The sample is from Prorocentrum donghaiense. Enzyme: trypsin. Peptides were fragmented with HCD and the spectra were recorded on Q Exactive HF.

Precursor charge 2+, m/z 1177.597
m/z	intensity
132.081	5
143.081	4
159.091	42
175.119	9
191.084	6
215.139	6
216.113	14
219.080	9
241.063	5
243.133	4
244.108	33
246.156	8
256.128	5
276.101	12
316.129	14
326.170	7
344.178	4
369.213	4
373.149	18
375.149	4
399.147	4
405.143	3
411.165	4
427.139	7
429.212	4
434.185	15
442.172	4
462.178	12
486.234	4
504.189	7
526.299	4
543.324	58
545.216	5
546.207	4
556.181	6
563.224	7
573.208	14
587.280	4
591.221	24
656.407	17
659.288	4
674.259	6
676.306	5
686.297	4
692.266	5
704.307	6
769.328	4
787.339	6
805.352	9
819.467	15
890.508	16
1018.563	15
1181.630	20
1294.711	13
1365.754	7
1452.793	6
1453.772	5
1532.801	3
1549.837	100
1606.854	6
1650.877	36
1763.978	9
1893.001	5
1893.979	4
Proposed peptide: no peptide assigned
Precursor neutral mass: 2353.179 Da